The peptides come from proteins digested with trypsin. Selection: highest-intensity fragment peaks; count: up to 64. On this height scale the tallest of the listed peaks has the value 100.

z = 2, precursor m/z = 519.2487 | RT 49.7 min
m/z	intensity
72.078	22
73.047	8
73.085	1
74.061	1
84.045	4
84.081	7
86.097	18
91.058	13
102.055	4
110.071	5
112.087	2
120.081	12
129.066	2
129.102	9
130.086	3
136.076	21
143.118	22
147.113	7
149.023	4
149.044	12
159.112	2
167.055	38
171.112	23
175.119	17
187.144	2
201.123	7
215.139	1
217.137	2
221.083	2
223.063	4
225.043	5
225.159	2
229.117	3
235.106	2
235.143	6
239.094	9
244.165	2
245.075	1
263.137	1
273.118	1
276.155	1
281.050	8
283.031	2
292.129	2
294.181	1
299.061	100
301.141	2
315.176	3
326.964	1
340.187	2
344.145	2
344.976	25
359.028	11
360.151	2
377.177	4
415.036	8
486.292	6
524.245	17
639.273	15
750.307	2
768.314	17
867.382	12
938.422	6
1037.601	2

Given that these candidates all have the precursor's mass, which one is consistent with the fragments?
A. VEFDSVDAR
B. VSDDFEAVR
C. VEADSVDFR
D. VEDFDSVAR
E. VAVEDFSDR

E fits best.

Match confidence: 99%
Peaks accounted for: 171.112 = b2, 143.118 = a2, 768.314 = y6, 524.245 = y4, 175.119 = y1, 639.273 = y5, 867.382 = y7, 120.081 = Imm-F, 938.422 = y8, 102.055 = Imm-E, 84.045 = Imm-E-H2O, 377.177 = y3, 750.307 = y6-H2O, 344.145 = internal VED, 112.087 = Imm-R-NH3, 360.151 = y3-NH3, 273.118 = y2-NH3